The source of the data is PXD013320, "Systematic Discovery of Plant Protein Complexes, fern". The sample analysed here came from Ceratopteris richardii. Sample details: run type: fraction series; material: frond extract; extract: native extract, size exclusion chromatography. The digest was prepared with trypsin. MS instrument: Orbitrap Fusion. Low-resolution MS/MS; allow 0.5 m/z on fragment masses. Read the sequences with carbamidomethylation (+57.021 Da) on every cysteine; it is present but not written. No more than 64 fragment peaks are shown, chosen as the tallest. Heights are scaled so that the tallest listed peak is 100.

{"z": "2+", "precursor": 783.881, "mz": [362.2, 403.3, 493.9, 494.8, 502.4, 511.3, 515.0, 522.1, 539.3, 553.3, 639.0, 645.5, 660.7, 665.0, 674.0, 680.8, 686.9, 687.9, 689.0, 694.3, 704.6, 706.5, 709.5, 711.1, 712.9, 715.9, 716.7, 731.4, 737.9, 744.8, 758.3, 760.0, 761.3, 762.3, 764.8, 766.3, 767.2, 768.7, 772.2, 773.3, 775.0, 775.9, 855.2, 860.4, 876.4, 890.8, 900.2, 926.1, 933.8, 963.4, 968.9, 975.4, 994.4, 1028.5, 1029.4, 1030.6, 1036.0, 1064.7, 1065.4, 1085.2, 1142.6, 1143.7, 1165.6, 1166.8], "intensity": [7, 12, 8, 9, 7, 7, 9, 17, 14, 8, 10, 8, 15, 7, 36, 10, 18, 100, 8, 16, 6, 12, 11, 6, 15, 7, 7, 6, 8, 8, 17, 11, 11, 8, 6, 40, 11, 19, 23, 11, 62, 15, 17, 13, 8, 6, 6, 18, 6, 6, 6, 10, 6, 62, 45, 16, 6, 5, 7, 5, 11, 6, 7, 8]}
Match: GYFGNPGETAAVLDR
Match probability: 0.90
Modified residues: none
Molecular formula: C69H103N19O23
Calculated mass: 1565.7474 Da
Explained intensity: 33%
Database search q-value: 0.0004
Protein's organism: Ceratopteris richardii
Observed mass: 1565.747 Da
Order not fixed by the main ion series: G1-Y2, F3-G4, P6-A10, L13-R15
Annotation:
- y3, 403.3
- y4, 502.4
- a5, 511.3
- y10²⁺, 515.0
- b5-NH3, 522.1
- b5, 539.3
- y13²⁺, 674.0
- parent-H2O²⁺, 775.0
- b10, 994.4
- y10, 1028.5
- y10+i, 1029.4
- b11, 1065.4
- y11, 1142.6
- y11+i, 1143.7